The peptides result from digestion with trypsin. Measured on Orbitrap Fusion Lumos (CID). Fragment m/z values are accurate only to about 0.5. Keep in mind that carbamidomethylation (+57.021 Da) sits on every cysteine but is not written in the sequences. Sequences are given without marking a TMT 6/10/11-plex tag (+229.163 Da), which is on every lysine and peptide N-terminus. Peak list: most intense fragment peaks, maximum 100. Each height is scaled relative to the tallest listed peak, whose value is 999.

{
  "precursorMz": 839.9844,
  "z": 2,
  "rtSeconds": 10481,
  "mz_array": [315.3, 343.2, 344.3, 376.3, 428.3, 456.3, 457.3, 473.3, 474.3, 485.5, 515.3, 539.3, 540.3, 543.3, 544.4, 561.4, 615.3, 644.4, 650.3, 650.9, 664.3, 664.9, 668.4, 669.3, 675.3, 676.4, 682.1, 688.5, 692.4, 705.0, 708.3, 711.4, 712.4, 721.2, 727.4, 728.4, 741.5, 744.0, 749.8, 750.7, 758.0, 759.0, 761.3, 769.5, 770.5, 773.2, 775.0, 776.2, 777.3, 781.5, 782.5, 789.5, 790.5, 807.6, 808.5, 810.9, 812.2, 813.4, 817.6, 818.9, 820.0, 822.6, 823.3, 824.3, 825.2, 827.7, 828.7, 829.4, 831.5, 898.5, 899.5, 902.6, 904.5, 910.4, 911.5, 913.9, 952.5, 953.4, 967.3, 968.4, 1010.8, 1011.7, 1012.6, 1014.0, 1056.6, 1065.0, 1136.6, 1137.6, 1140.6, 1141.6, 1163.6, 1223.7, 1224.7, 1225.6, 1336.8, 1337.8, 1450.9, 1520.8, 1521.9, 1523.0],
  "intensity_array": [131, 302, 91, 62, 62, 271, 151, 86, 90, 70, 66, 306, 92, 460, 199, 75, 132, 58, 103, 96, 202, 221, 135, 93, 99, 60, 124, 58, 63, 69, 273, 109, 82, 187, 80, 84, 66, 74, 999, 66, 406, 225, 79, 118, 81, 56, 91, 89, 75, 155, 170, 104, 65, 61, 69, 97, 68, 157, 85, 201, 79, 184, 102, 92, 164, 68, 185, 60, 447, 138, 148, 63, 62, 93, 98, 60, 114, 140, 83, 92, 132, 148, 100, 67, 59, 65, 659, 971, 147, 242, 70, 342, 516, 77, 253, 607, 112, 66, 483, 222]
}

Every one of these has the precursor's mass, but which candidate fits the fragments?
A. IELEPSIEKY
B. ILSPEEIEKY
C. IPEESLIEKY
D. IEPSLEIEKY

ILSPEEIEKY, option B. Matches among the b and y ions: 10 for A, 16 for B, 10 for C and 12 for D.

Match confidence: high, 99%
Peak annotations: 539.3 is y2 +KY; 668.4 is y3 +E; 781.5 is y4 +I; 910.4 is y5 +E; 1136.6 is y7 +PE; 1223.7 is y8 +S; 1336.8 is y9 +L; 343.2 is b1 +I; 456.3 is b2 +L; 543.3 is b3 +S; 769.5 is b5 +PE; 898.5 is b6 +E; 1011.7 is b7 +I; 1140.6 is b8 +E; 315.3 is a1; 428.3 is a2; 515.3 is a3; 741.5 is a5; 540.3 is y2 iso1; 544.4 is b3 iso1; 1012.6 is b7 iso1